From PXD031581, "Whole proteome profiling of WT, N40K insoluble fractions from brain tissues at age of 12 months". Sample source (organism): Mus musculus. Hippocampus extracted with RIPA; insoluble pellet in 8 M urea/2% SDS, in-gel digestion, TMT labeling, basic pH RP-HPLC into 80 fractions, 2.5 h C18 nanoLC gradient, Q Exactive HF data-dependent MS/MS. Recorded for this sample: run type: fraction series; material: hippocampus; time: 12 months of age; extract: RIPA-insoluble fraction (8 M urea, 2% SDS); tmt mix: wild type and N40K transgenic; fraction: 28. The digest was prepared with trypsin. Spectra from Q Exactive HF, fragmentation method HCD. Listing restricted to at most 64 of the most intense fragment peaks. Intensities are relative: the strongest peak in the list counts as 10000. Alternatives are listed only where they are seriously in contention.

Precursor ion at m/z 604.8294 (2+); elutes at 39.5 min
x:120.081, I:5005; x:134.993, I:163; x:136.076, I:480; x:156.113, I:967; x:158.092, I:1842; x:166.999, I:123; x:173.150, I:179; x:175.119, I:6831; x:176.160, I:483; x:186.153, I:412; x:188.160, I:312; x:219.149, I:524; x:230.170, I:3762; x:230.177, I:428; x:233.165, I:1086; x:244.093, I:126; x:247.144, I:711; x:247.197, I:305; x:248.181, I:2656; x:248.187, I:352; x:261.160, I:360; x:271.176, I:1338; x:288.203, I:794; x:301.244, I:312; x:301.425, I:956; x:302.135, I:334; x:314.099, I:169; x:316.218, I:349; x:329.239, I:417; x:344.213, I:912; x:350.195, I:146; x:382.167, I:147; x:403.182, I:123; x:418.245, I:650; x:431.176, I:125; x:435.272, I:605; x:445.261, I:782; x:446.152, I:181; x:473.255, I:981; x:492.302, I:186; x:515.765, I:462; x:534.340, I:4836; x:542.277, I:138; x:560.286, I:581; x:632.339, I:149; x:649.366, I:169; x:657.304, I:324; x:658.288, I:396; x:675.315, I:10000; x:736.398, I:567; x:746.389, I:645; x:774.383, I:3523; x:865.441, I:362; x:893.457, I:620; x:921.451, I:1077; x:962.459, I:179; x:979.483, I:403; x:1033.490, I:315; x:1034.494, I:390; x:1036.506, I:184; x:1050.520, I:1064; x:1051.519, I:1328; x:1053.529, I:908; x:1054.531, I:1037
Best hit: (+229.16)-NESDVFLR - near certain, 99%
Elemental formula: C50[13C]4H86N13[15N]O17
Explained intensity: 76%
Cleavages seen: 7 of 7
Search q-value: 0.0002
From protein: U3 small nucleolar RNA-associated protein 4 homolog (Utp4, Q8R2N2)
Observed mass: 1207.644 Da
Peak assignments: {"675.315": "b4", "175.119": "y1", "120.081": "immonium F", "534.340": "y4", "230.170": "cleaved tag", "774.383": "b5", "158.092": "y1-NH3", "271.176": "y2-NH3", "233.165": "internal-FL-CO", "921.451": "b6", "473.255": "b2", "344.213": "b1", "288.203": "y2", "445.261": "a2", "247.144": "internal-VF", "418.245": "y3-NH3", "746.389": "a5", "893.457": "a6", "435.272": "y3", "560.286": "b3", "736.398": "y6", "219.149": "internal-VF-CO", "658.288": "b4-NH3", "865.441": "y7", "261.160": "internal-FL", "316.218": "a1", "302.135": "internal-SDV", "657.304": "b4-H2O", "649.366": "y5", "632.339": "y5-NH3", "542.277": "b3-H2O", "431.176": "internal-ESDV"}